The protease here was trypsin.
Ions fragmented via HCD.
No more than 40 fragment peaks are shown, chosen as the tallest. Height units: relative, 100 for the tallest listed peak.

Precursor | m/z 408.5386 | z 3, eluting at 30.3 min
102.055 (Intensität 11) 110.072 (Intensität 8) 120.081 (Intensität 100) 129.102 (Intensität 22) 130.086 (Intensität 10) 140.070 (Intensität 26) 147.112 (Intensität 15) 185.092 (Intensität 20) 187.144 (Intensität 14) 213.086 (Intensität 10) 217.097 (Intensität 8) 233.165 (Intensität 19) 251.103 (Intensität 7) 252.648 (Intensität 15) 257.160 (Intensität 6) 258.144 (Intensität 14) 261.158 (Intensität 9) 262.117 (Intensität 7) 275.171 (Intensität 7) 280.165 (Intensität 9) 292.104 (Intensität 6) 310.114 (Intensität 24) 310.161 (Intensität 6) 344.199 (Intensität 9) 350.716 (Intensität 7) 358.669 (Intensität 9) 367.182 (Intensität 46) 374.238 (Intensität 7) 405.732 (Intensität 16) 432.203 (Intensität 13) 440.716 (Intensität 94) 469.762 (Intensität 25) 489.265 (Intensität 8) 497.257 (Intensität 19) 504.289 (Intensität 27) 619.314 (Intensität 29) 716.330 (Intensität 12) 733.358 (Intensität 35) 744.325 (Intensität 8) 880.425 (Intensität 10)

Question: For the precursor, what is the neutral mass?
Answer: The expression (m/z − 1.00728) × 3 evaluates to 1222.594 Da.

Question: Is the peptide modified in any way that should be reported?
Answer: None.

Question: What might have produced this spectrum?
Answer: {"ETLFNDSRNK": "99%"}

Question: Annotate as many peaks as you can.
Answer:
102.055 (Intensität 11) [a1] 110.072 (Intensität 8) [n/a] 120.081 (Intensität 100) [Imm-F] 129.102 (Intensität 22) [y1-H2O] 130.086 (Intensität 10) [y1-NH3] 140.070 (Intensität 26) [n/a] 147.112 (Intensität 15) [y1] 185.092 (Intensität 20) [n/a] 187.144 (Intensität 14) [n/a] 213.086 (Intensität 10) [b2-H2O] 217.097 (Intensität 8) [n/a] 233.165 (Intensität 19) [n/a] 251.103 (Intensität 7) [n/a] 252.648 (Intensität 15) [y4++] 257.160 (Intensität 6) [n/a] 258.144 (Intensität 14) [n/a] 261.158 (Intensität 9) [y2] 262.117 (Intensität 7) [int. FN] 275.171 (Intensität 7) [n/a] 280.165 (Intensität 9) [n/a] 292.104 (Intensität 6) [n/a] 310.114 (Intensität 24) [n/a] 310.161 (Intensität 6) [y5++] 344.199 (Intensität 9) [n/a] 350.716 (Intensität 7) [n/a] 358.669 (Intensität 9) [y6-NH3++] 367.182 (Intensität 46) [y6++] 374.238 (Intensität 7) [n/a] 405.732 (Intensität 16) [n/a] 432.203 (Intensität 13) [y7-NH3++] 440.716 (Intensität 94) [y7++] 469.762 (Intensität 25) [n/a] 489.265 (Intensität 8) [n/a] 497.257 (Intensität 19) [y8++] 504.289 (Intensität 27) [y4] 619.314 (Intensität 29) [y5] 716.330 (Intensität 12) [y6-NH3] 733.358 (Intensität 35) [y6] 744.325 (Intensität 8) [n/a] 880.425 (Intensität 10) [y7]

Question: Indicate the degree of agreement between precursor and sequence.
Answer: The error is -0.2 ppm relative to the theoretical m/z of 408.5387.